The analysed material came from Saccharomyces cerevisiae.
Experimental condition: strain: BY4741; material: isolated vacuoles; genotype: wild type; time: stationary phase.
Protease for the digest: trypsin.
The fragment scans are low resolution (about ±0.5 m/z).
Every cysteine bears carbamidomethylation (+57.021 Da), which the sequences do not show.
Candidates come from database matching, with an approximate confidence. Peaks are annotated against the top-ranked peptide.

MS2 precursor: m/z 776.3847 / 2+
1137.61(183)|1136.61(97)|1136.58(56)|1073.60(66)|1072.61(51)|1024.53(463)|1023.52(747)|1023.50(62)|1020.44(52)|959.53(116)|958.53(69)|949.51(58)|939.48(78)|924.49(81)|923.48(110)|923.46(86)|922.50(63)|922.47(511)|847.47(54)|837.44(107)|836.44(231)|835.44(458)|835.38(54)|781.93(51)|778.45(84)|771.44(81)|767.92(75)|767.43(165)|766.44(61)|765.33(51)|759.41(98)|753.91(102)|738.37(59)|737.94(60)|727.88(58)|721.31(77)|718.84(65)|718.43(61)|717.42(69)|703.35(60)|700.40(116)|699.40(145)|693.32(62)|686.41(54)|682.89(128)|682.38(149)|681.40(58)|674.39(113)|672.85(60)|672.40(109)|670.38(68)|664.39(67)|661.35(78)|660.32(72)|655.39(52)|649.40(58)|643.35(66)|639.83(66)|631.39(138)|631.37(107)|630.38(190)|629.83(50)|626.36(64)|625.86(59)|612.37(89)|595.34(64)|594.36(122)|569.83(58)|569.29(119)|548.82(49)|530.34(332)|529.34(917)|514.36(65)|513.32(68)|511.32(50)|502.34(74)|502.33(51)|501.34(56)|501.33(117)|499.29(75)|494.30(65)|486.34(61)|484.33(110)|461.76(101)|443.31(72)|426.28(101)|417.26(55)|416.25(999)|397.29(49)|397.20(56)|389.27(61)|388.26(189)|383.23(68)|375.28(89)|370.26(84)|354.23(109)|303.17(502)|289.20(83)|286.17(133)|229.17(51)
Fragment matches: y3 +SLR (375.28) | y6 +EM[Oxidation]S (738.37) | y7 +P (835.44) | y8 +S (922.47) | y8++ (461.76) | y9 +T (1023.52) | y10 +I (1136.61) | y12++ +NL (682.38) | b3 +STN (303.17) | b4 +L (416.25) | b5 +I (529.34) | b6 +T (630.38) | b7 +S (717.42) | y6-NH3 (721.31) | b3-NH3 (286.17) | b5-H2O (511.32) | b6-H2O (612.37) | b7-H2O (699.40) | b10-H2O (1072.61) | b10-NH3 (1073.60) | a4 (388.26) | a5 (501.33) | parent-H2O++ (767.43) | b4 isotope (417.26) | b5 isotope (530.34) | y7 isotope (836.44) | y9 isotope (1024.53)
Putative peptide: STNLITSPEM[Oxidation]SSLR (prob. 0.99)
Calculated mass: 1550.7610 Da
Mass error: -4.0 ppm
Backbone bonds with an ion: 8 of 13
Protein: Vacuole morphology and inheritance protein 14 (VAC14, Q06708)
Protein's organism: Saccharomyces cerevisiae
Observed mass: 1550.755 Da
Termini: one end was not made by the enzyme
Order not fixed by the main ion series: S1-T2, E9-S11, S12-R14